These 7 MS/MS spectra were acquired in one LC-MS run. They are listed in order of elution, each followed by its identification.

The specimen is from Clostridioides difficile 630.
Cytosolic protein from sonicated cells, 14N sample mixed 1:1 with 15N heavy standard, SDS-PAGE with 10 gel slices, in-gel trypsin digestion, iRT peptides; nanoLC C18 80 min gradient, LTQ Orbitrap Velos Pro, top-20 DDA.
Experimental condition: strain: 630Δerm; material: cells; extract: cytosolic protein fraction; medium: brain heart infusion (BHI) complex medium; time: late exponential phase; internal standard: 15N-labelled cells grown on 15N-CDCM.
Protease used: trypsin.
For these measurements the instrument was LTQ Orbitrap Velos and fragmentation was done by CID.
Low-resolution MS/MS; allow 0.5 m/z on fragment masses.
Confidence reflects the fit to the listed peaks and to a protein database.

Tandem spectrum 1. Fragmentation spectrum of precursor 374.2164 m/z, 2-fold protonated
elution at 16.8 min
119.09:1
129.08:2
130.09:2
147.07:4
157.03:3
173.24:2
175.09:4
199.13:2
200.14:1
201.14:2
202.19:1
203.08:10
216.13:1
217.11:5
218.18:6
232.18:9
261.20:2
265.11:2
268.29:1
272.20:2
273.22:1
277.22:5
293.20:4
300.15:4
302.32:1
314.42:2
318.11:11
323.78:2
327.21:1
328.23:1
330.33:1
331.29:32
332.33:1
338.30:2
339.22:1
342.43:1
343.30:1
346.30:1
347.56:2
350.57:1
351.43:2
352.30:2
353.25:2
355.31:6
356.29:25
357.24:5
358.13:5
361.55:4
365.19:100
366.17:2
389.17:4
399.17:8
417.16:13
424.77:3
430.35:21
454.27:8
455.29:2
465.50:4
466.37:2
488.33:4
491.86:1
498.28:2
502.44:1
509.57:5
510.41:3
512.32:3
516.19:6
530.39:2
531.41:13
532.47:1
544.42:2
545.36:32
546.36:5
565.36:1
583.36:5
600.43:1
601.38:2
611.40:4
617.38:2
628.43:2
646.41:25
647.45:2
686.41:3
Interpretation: TN(deam)TVIAK
Chance of being right: 99%
Alternative assignments: none
Molecular formula: C32H58N8O12; Organism: Clostridioides difficile
Annotation:
| m/z | ion |
|---|---|
| 147.07 | y1 +K |
| 218.18 | y2 +A |
| 331.29 | y3 +I |
| 430.35 | y4 +V |
| 531.41 | y5 +T |
| 646.41 | y6 +N(deam) |
| 217.11 | b2 +TN(deam) |
| 318.11 | b3 +T |
| 417.16 | b4 +V |
| 530.39 | b5 +I |
| 129.08 | y1-18 |
| 201.14 | y2-17 |
| 199.13 | b2-18 |
| 300.15 | b3-18 |
| 399.17 | b4-18 |
| 512.32 | b5-18 |
| 583.36 | b6-18 |
| 365.19 | p-18^2 |
| 532.47 | y5 M+1 |
| 647.45 | y6 M+1 |

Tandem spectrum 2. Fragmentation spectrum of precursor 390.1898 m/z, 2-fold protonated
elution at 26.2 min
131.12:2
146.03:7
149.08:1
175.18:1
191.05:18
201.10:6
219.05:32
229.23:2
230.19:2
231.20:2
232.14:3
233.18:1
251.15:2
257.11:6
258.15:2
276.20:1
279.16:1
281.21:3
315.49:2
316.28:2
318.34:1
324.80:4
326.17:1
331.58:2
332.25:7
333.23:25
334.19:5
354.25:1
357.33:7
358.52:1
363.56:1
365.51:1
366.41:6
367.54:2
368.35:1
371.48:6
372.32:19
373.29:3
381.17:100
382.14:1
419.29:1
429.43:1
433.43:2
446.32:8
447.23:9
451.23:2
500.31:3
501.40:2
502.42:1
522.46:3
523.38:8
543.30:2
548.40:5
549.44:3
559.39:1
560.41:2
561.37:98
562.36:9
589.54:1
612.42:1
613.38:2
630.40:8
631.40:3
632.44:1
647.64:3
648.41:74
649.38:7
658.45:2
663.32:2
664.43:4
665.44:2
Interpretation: MSN(deam)LTGR
Chance of being right: 98%
Alternative assignments: none
Molecular formula: C30H54N10O12S; Organism: Clostridioides difficile
Annotation:
| m/z | ion |
|---|---|
| 232.14 | y2 +GR |
| 333.23 | y3 +T |
| 446.32 | y4 +L |
| 561.37 | y5 +N(deam) |
| 281.21 | y5^2 |
| 648.41 | y6 +S |
| 324.80 | y6^2 |
| 219.05 | b2 +MS |
| 334.19 | b3 +N(deam) |
| 447.23 | b4 +L |
| 548.40 | b5 +T |
| 543.30 | y5-18 |
| 630.40 | y6-18 |
| 201.10 | b2-18 |
| 191.05 | a2 |
| 381.17 | p-18^2 |
| 562.36 | y5 M+1 |
| 649.38 | y6 M+1 |

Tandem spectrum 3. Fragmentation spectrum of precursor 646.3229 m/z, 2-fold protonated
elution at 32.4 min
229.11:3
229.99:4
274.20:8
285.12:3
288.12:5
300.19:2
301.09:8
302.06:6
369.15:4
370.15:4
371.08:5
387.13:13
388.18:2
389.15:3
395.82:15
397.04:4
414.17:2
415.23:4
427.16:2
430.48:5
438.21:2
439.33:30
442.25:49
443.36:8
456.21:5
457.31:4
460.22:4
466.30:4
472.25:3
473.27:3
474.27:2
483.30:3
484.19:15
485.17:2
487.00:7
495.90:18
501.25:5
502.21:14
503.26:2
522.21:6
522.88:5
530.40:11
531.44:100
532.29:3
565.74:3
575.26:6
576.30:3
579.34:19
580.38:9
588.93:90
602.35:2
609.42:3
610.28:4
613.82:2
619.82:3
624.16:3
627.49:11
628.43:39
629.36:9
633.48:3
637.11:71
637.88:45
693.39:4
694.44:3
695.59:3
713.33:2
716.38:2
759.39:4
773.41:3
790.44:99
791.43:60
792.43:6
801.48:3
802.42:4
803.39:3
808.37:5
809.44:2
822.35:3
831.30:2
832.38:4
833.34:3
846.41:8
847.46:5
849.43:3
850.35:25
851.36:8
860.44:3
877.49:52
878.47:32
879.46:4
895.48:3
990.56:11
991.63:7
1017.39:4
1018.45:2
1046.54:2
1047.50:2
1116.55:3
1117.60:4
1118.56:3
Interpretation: DN(deam)ALSPNHPVAR
Chance of being right: 95%
Alternative assignments: none
Molecular formula: C54H86N18O19; Organism: Clostridioides difficile
Annotation:
| m/z | ion |
|---|---|
| 442.25 | y4 |
| 579.34 | y5 +H |
| 693.39 | y6 +N |
| 790.44 | y7 +P |
| 395.82 | y7^2 |
| 877.49 | y8 +S |
| 439.33 | y8^2 |
| 990.56 | y9 +L |
| 495.90 | y9^2 |
| 531.44 | y10^2 +A |
| 588.93 | y11^2 +N(deam) |
| 415.23 | b4 |
| 502.21 | b5 +S |
| 713.33 | b7 +PN |
| 850.35 | b8 +H |
| 1046.54 | b10 +PV |
| 1117.60 | b11 +A |
| 229.11 | y2-17 |
| 773.41 | y7-17 |
| 860.44 | y8-17 |
| 285.12 | b3-17 |
| 484.19 | b5-18 |
| 832.38 | b8-18 |
| 274.20 | a3 |
| 387.13 | a4 |
| 637.11 | p-18^2 |
| 443.36 | y4 M+1 |
| 503.26 | b5 M+1 |
| 580.38 | y5 M+1 |
| 791.43 | y7 M+1 |
| 851.36 | b8 M+1 |
| 878.47 | y8 M+1 |
| 991.63 | y9 M+1 |
| 1118.56 | b11 M+1 |

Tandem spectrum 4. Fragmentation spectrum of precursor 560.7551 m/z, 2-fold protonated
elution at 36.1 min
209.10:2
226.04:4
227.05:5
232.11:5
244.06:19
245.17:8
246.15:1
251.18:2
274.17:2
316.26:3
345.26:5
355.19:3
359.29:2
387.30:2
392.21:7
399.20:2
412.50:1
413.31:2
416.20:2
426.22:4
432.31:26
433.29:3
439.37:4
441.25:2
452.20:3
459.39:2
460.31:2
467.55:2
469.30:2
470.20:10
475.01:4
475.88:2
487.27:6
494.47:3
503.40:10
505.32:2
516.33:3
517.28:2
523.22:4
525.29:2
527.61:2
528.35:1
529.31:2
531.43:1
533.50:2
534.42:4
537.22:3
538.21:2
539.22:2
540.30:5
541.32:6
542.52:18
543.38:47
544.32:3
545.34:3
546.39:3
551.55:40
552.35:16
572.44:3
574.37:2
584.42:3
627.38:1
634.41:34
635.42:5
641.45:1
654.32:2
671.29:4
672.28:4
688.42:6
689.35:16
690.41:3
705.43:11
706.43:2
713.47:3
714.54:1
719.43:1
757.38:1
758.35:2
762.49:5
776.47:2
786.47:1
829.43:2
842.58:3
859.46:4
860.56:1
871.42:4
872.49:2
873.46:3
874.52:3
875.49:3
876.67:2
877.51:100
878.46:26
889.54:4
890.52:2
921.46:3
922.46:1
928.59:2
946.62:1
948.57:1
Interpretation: DQN(deam)GAAMSLGR
Chance of being right: 99%
Alternative assignments: none
Molecular formula: C43H73N15O18S; Organism: Clostridioides difficile
Annotation:
| m/z | ion |
|---|---|
| 232.11 | y2 +GR |
| 345.26 | y3 +L |
| 432.31 | y4 +S |
| 634.41 | y6 +AM |
| 705.43 | y7 +A |
| 762.49 | y8 +G |
| 877.51 | y9 +N(deam) |
| 503.40 | y10^2 +Q |
| 244.06 | b2 +DQ |
| 416.20 | b4 +N(deam)G |
| 487.27 | b5 +A |
| 689.35 | b7 +AM |
| 889.54 | b9 +SL |
| 545.34 | y5-18 |
| 688.42 | y7-17 |
| 859.46 | y9-18 |
| 227.05 | b2-17 |
| 469.30 | b5-18 |
| 470.20 | b5-17 |
| 540.30 | b6-18 |
| 541.32 | b6-17 |
| 671.29 | b7-18 |
| 672.28 | b7-17 |
| 871.42 | b9-18 |
| 551.55 | p-18^2 |
| 433.29 | y4 M+1 |
| 635.42 | y6 M+1 |
| 690.41 | b7 M+1 |
| 706.43 | y7 M+1 |
| 860.56 | y9-18 M+1 |
| 878.46 | y9 M+1 |
| 890.52 | b9 M+1 |

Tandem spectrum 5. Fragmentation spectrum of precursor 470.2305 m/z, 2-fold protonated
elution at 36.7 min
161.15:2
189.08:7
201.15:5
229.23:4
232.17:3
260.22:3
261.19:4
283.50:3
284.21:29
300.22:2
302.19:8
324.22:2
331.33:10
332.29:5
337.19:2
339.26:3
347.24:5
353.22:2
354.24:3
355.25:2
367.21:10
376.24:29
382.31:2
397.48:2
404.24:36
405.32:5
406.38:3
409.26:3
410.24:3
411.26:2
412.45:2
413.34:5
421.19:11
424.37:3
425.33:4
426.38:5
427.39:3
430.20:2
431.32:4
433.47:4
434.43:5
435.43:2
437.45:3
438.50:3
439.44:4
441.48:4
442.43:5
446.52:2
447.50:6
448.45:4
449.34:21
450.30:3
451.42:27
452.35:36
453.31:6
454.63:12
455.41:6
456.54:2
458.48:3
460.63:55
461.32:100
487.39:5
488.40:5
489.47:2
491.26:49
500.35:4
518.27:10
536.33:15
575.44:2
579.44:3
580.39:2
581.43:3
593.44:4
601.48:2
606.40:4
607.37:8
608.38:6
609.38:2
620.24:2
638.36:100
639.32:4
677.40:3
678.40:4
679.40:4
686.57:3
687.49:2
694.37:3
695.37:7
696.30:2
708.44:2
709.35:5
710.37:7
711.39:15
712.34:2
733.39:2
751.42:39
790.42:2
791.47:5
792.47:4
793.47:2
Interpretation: STIFSGN(deam)GR
Chance of being right: 98%
Alternative assignments: none
Molecular formula: C39H62N12O15
Annotation:
| m/z | ion |
|---|---|
| 232.17 | y2 +GR |
| 347.24 | y3 +N(deam) |
| 404.24 | y4 +G |
| 491.26 | y5 +S |
| 638.36 | y6 +F |
| 751.42 | y7 +I |
| 376.24 | y7^2 |
| 189.08 | b2 +ST |
| 302.19 | b3 +I |
| 449.34 | b4 +F |
| 536.33 | b5 +S |
| 708.44 | b7 +GN(deam) |
| 733.39 | y7-18 |
| 367.21 | y7-18^2 |
| 284.21 | b3-18 |
| 518.27 | b5-18 |
| 161.15 | a2 |
| 461.32 | p-18^2 |
| 405.32 | y4 M+1 |
| 450.30 | b4 M+1 |
| 639.32 | y6 M+1 |

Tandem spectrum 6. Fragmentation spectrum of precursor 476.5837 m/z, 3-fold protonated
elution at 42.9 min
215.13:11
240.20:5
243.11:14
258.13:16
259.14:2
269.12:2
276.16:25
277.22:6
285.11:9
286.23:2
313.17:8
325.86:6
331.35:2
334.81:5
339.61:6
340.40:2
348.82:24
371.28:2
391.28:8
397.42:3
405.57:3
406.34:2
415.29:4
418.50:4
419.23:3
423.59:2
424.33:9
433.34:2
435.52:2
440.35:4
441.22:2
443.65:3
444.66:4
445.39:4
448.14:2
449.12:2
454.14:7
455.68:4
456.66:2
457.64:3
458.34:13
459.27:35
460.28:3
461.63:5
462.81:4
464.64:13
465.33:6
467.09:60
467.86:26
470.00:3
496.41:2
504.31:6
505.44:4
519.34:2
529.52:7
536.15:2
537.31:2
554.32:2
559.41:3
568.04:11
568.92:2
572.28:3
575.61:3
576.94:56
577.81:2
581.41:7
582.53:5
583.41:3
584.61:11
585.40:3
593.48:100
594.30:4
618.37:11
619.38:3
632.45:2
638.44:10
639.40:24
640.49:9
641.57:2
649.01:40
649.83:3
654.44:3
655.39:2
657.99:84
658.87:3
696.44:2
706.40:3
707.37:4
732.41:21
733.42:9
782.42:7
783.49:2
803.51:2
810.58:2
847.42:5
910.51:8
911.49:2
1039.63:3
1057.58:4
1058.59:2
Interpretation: IEKPIN(deam)NNLDEK
Chance of being right: 95%
Alternative assignments: none
Molecular formula: C61H102N16O23; Organism: Clostridioides difficile
Annotation:
| m/z | ion |
|---|---|
| 276.16 | y2 +EK |
| 391.28 | y3 +D |
| 504.31 | y4 +L |
| 618.37 | y5 +N |
| 732.41 | y6 +N |
| 847.42 | y7 +N(deam) |
| 424.33 | y7^2 |
| 1057.58 | y9 +PI |
| 593.48 | y10^2 +K |
| 657.99 | y11^2 +E |
| 243.11 | b2 +IE |
| 371.28 | b3 +K |
| 581.41 | b5 +PI |
| 696.44 | b6 +N(deam) |
| 348.82 | b6^2 |
| 519.34 | b9^2 +NNL |
| 576.94 | b10^2 +D |
| 258.13 | y2-18 |
| 649.01 | y11-18^2 |
| 568.04 | b10-18^2 |
| 215.13 | a2 |
| 619.38 | y5 M+1 |
| 733.42 | y6 M+1 |
| 1058.59 | y9 M+1 |

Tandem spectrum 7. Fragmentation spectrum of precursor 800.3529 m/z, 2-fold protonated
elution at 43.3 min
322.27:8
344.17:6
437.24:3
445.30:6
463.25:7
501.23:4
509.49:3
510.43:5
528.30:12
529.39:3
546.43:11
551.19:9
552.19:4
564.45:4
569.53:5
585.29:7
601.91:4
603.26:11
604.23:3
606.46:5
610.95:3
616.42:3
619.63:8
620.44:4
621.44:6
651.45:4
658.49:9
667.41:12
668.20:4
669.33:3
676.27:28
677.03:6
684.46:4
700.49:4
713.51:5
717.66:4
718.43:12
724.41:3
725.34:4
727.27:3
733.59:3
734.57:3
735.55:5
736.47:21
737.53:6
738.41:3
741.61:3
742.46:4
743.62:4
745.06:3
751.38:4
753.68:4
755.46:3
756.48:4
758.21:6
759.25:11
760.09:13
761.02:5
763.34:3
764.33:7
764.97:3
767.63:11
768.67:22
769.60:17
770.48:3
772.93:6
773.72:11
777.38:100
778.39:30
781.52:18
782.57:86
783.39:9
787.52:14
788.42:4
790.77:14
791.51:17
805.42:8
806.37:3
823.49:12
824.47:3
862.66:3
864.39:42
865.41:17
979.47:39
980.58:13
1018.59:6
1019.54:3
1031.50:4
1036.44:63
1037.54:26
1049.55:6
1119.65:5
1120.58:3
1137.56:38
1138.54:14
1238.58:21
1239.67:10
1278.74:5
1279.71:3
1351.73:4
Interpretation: FTLTTGN(deam)SPENDM(ox)R
Chance of being right: 98%
Alternative assignments: none
Molecular formula: C65H102N18O27S; Organism: Clostridioides difficile
Annotation:
| m/z | ion |
|---|---|
| 322.27 | y2 +M(ox)R |
| 437.24 | y3 +D |
| 551.19 | y4 +N |
| 777.38 | y6 +PE |
| 864.39 | y7 +S |
| 979.47 | y8 +N(deam) |
| 1036.44 | y9 +G |
| 1137.56 | y10 +T |
| 1238.58 | y11 +T |
| 1351.73 | y12 +L |
| 463.25 | b4 |
| 564.45 | b5 +T |
| 621.44 | b6 +G |
| 736.47 | b7 +N(deam) |
| 823.49 | b8 +S |
| 1049.55 | b10 +PE |
| 1278.74 | b12 +ND |
| 667.41 | y12-18^2 |
| 445.30 | b4-18 |
| 546.43 | b5-18 |
| 603.26 | b6-18 |
| 718.43 | b7-18 |
| 805.42 | b8-18 |
| 1031.50 | b10-18 |
| 791.51 | p-18^2 |
| 552.19 | y4 M+1 |
| 604.23 | b6-18 M+1 |
| 737.53 | b7 M+1 |
| 778.39 | y6 M+1 |
| 824.47 | b8 M+1 |
| 865.41 | y7 M+1 |
| 980.58 | y8 M+1 |
| 1037.54 | y9 M+1 |
| 1138.54 | y10 M+1 |
| 1239.67 | y11 M+1 |
| 1279.71 | b12 M+1 |